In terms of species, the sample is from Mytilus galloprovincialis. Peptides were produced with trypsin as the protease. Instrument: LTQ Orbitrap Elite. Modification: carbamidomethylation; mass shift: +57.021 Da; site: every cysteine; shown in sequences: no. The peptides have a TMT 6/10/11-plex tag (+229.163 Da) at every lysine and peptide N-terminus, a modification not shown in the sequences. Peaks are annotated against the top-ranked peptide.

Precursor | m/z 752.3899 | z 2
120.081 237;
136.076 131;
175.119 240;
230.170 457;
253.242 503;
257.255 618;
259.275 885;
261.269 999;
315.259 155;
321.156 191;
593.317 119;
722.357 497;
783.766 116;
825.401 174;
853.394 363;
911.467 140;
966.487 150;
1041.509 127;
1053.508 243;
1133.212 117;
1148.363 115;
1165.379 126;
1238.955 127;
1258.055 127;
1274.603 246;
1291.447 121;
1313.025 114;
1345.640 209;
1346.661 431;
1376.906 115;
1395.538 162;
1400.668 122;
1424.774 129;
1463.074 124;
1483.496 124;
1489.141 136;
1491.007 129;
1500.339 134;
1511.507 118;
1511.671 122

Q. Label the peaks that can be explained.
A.
y1 +R	175.119
y7	911.467
b3 +SFE	593.317
b4 +E	722.357
b5 +M	853.394
b6 +L	966.487
b7 +S	1053.508
y2-NH3	321.156
a5	825.401
immonium F	120.081
immonium Y	136.076
cleaved tag	230.170

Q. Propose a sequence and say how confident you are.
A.
* SFEEMLSIYR - 99%